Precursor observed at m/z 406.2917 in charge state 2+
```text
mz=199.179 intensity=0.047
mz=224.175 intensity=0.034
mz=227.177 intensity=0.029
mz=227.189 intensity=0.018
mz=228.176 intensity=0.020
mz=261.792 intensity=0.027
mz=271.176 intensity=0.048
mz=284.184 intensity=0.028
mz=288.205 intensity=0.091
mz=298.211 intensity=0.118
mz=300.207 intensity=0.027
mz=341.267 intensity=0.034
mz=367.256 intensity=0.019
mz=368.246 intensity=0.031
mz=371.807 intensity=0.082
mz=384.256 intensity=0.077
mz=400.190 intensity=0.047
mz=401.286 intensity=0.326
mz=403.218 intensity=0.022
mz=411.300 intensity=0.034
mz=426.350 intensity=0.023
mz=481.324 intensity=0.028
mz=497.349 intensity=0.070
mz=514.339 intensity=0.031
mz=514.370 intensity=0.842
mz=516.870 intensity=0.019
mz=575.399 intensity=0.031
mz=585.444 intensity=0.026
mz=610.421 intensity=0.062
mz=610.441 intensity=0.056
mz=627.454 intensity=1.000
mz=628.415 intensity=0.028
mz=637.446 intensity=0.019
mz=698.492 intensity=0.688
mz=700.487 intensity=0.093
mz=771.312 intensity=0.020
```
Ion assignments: 288.205 (y2 +IR); 401.286 (y3 +L); 514.370 (y4 +L); 627.454 (y5 +I); 698.492 (y6 +A); 298.211 (b3 +LAI); 411.300 (b4 +L); 271.176 (y2-NH3); 384.256 (y3-NH3)
Candidates, best first:
#1 LAILLIR, 65%
#2 LALLLLR, 35%
These differ only by I and L, which have the same mass.
Neutral mass: 810.569 Da

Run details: Species sampled: Caulobacter vibrioides NA1000. Conditions of this sample: strain: NA1000; material: whole cells. Enzyme: trypsin. Note that the instrument was timsTOF Pro.